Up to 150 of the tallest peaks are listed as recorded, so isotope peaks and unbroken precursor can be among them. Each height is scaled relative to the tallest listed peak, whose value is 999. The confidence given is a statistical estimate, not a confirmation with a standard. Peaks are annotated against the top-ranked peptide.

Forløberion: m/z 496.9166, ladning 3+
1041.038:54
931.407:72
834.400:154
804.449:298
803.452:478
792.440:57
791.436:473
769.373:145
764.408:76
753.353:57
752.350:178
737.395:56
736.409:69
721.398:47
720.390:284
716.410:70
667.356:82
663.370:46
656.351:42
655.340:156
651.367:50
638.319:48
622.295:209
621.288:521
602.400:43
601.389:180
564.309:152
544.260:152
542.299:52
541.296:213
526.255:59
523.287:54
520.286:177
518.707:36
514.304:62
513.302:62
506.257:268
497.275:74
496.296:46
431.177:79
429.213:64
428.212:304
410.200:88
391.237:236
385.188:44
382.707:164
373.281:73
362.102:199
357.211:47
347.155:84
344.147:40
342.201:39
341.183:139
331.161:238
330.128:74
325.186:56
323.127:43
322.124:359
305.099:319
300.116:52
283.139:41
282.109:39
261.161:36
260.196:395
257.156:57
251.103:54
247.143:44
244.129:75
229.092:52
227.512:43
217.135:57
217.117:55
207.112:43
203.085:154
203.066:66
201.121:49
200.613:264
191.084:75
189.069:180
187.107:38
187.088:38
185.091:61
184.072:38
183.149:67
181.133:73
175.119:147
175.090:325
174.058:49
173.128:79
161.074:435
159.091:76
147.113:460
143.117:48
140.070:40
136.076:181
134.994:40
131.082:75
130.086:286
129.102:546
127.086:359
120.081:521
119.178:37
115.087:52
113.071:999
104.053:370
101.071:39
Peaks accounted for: 104.053 M immonium, 129.102 y1-H2O, 130.086 y1-NH3, 147.113 y1, 244.129 b2, 260.196 y2, 282.109 internal-DSP-H2O, 300.116 internal-DSP, 325.186 internal-PIN, 330.128 internal-VDD, 331.161 b3, 362.102 internal-DDM, 391.237 y3, 410.200 b4-H2O, 428.212 b4, 429.213 b4 13C, 506.257 y4, 513.302 a5, 523.287 b5-H2O, 541.296 b5, 542.299 b5 13C, 621.288 y5, 622.295 y5 13C, 638.319 b6-NH3, 655.340 b6, 752.350 b7-NH3, 753.353 b7-NH3 13C, 769.373 b7, 834.400 y7, 931.407 y8-NH3
Candidate: KDSPINNVDDMLK (prob. 99%)
Mods: none
Precursor mass error: -0.7 ppm
Backbone bonds with an ion: 11 of 12
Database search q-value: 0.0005

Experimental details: The digesting enzyme was trypsin. Data acquired on Q Exactive.